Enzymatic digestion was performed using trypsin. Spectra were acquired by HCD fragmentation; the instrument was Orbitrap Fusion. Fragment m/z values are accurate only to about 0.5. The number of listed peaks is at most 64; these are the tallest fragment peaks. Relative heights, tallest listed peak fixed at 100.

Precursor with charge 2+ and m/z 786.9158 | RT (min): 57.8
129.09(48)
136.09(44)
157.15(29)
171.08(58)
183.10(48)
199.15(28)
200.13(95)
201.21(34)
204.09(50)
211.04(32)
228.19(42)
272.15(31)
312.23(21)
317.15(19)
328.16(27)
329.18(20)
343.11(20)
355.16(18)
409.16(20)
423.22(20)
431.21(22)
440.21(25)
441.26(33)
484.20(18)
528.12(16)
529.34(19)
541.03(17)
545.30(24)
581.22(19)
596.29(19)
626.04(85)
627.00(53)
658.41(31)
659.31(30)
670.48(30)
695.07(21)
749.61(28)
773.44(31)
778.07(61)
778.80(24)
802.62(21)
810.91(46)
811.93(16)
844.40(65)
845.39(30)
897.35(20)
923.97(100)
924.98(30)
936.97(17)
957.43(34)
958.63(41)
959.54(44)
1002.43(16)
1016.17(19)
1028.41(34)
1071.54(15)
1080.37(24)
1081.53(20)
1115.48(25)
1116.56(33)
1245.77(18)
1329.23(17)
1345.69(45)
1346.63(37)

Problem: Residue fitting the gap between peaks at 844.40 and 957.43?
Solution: Subtraction gives 113.03, which matches the residue mass of leucine or isoleucine (L/I) (113.08).

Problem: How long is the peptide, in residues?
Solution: The peptide is 15 residues long.

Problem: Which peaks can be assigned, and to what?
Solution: 129.09: y1-H2O, 200.13: a2, 204.09: y2, 211.04: b2-NH3, 228.19: b2, 312.23: b3-NH3, 317.15: y3, 431.21: y4, 440.21: b4-H2O, 528.12: b5-NH3, 545.30: y5 or b5, 658.41: y6, 773.44: y7, 778.07: precursor-H2O^2, 844.40: y8, 845.39: y8 M+1, 897.35: b9-H2O, 957.43: y9, 1028.41: y10 or b10, 1115.48: y11, 1345.69: y13, 1346.63: y13 M+1

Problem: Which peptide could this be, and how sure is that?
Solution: QVTESALADLNNIGK
Estimated confidence: 98%

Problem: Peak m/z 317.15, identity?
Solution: Peak at m/z 317.15, assigned y3: the last 3 residues (IGK), charge 1+.